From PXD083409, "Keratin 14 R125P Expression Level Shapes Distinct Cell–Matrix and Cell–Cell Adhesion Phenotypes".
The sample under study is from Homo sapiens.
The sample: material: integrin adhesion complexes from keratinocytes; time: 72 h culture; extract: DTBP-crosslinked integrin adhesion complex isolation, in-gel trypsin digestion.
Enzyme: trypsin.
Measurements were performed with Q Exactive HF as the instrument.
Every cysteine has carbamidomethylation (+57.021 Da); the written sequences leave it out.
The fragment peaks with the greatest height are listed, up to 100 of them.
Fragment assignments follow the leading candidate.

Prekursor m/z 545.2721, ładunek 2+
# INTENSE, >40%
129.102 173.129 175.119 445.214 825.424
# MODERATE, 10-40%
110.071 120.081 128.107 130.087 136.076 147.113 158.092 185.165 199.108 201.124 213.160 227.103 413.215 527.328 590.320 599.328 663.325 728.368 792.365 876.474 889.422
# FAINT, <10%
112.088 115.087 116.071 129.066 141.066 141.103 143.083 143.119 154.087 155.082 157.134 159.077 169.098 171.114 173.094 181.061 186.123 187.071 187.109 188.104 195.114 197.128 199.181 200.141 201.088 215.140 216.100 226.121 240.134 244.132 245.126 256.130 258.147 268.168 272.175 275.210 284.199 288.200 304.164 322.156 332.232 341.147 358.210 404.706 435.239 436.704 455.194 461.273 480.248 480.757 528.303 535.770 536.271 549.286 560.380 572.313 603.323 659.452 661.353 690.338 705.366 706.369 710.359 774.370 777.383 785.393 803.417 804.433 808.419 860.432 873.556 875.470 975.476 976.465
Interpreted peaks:
y1 175.12
y2 322.16
y3 435.24
y4 549.29
y5 663.33
y6 792.37
y7 889.42
y7^2+ 445.21
b2 201.12
y1-NH3 158.09
y5-CH4SO 599.33
y6-CH4SO 728.37
y7-CH4SO 825.42
y7-CH4SO^2+ 413.22
y7-NH3^2+ 436.70
a2 173.13
precursor-H2O^2+ 536.27
int PEN 341.15
immonium R-NH3 112.09
Top candidate: SIPENNIM[+15.9949]R
Certainty: 99%
Mods: oxidation on M8
Formula: C44H76N14O16S
Monoisotopic mass: 1088.5284 Da
Explained intensity: 47%
Backbone bonds with an ion: 7 of 8
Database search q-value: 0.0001
Protein match: Galanin peptides (GAL, P22466)
Residues: 80-88